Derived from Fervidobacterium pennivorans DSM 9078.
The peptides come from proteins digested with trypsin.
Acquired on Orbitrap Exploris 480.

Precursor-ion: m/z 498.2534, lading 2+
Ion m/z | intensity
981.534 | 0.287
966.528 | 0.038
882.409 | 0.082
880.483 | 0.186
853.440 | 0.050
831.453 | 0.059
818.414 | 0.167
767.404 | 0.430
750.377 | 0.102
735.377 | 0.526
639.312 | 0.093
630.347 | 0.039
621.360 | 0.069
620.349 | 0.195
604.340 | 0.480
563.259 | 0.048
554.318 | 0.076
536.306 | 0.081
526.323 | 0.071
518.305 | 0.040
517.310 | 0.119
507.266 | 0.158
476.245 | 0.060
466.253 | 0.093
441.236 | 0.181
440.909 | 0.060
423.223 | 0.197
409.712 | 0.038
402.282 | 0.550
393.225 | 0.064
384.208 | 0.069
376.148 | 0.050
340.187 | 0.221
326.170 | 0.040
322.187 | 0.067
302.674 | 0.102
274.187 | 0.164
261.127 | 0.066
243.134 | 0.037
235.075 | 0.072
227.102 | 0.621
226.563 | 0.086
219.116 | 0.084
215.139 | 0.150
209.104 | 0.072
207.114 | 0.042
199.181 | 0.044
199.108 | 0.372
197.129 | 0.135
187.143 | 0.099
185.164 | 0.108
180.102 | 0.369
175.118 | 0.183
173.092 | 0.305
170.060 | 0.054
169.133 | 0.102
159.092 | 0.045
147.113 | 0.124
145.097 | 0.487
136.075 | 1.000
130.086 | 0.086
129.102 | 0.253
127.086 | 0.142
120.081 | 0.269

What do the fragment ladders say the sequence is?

Given a precursor m/z of 498.2534 and a charge of 2+, the neutral mass equals 994.492 Da.

y series | from C-terminus | start H2O + H+ (19.018):
y1 175.118: +156.100 = R
y2 322.187: +147.069 = F
y3 393.225: +71.038 = A
y4 507.266: +114.041 = N
y5 620.349: +113.083 = L/I
y6 735.377: +115.028 = D
y7 882.409: +147.032 = M(+15.99)
What remains between the final y ion and the whole peptide (MH+)? 113.09 = L/I

Reading from the N-terminal end, the b series starts at a proton (1.007):
b2 261.127: +260.120 = perhaps L/I + M(+15.99), or P + Y (order unknown)
b3 376.148: +115.021 = D

With a calculated mass of 994.491 Da, LM(ox)DLNAFR is the matched peptide. These steps cannot tell L from I.

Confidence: almost certain, 99%
Fragment ions:
120.081 → immonium F
175.118 → y1
197.129 → b2-CH4SO
261.127 → b2
322.187 → y2
376.148 → b3
393.225 → y3
466.253 → p-CH4SO^2
507.266 → y4
620.349 → y5
735.377 → y6
818.414 → y7-CH4SO
882.409 → y7
Probable co-eluting peptide: ATPELTLYSDVRK (3+, m/z 498.27): y1 147.113, b2 173.092, y3 402.282, y4 517.310, y5 604.340, y6 767.404, y7 880.483, y8 981.534